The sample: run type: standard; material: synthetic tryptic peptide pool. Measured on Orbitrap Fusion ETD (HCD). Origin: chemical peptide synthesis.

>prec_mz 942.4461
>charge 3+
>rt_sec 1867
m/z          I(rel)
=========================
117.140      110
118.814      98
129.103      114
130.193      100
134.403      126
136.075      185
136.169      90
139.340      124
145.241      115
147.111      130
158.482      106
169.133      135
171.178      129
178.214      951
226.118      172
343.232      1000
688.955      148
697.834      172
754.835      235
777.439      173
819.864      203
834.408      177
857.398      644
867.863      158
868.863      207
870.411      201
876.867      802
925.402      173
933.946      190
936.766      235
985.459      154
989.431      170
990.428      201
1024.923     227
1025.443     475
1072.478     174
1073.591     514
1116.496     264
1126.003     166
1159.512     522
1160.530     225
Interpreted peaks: 147.111 is y1 +K, 343.232 is y3 +PV, 777.439 is y7, 1073.591 is y10 +PQA, 857.398 is b7, 1072.478 is b9 +SQ, 1159.512 is b10 +S, 754.835 is b13²⁺ +PHD, 876.867 is b15²⁺ +ED, 925.402 is b16²⁺ +P, 989.431 is b17²⁺ +Q, 1024.923 is b18²⁺ +A, 129.103 is y1-H2O, 867.863 is b15-H2O²⁺, 1116.496 is b20-NH3²⁺, 936.766 is precursor-NH3³⁺, 226.118 is int PQ, 136.075 is immonium Y, 1160.530 is b10 iso1
Candidate sequences:
1. EDRVELDSQSPHDEDPQAVTYAPVK: 0.90
Modified residues: none
Calculated monoisotopic mass: 2824.3151 Da
Mass error: +0.5 ppm
Matched intensity: 58%
Cleavage: one end was not made by the enzyme
Residues the ladder does not order: E1-D7, S8-Q9, P11-D13, E14-D15, V19-A22, P23-V24